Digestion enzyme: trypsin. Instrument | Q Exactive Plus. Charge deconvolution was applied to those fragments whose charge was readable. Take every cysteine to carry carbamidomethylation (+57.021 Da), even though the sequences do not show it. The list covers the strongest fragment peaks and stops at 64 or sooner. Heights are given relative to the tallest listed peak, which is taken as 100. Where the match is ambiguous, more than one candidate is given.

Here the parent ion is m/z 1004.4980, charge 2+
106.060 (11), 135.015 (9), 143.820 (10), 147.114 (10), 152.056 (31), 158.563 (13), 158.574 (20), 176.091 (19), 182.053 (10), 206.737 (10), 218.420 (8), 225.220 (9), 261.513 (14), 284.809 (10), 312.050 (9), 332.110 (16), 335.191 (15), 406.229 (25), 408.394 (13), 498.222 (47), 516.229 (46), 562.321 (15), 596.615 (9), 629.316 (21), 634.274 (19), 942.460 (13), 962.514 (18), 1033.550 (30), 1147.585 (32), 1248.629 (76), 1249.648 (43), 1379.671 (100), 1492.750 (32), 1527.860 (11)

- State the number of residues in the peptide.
  Length: 20 residues.

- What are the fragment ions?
  1379.671 is y14; 1248.629 is y13; 498.222 is b5-H2O; 516.229 is b5; 1492.750 is y15; 1147.585 is y12; 1033.550 is y11; 406.229 is y4; 629.316 is b6; 962.514 is y10; 332.110 is b3; 562.321 is y6; 335.191 is y3; 147.114 is y1

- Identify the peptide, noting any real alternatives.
  ESDLALMTNAGTEIGVASTK
ID confidence: 99%